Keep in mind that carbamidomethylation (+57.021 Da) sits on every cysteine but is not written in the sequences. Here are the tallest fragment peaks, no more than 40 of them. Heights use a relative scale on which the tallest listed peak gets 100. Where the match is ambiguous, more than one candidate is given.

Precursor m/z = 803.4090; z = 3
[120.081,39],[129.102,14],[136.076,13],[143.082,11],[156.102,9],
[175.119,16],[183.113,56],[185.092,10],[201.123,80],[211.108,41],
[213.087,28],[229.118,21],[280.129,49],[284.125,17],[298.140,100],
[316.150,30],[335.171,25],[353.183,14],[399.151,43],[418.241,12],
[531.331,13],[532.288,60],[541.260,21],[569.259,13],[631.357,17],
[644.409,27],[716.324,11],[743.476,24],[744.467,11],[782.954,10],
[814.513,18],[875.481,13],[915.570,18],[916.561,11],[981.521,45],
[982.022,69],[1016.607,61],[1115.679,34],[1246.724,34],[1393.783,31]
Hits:
#1 EVSMPDADGLFMVTTAVIIRDK - 99%
Formula: C105H174N26O34S2 | Precursor mass error: -3.1 ppm | Matched intensity: 69% | Source protein: Butyrophilin subfamily 2 member A1 (BTN2A1, Q7KYR7) | Protein positions: 191-212 | Species: Homo sapiens | Measured neutral mass: 2407.205 Da
Ion assignments:
b3-18: 298.140
a2: 201.123
y18^2 M+1: 982.022
y9: 1016.607
y18^2: 981.521
internal-PDAD: 399.151
b2-18: 211.108
imm F: 120.081
y11: 1246.724
y10: 1115.679
y12: 1393.783
b3: 316.150
internal-PD: 213.087
y5: 644.409
y6: 743.476
b2: 229.118
y7: 814.513
internal-PDA: 284.125
y1-18: 129.102
y16^2: 875.481
internal-PDADGL: 569.259
y3: 418.241
internal-PD-28: 185.092

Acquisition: The biological material was derived from Homo sapiens. The sample was digested using trypsin. Ions fragmented via HCD.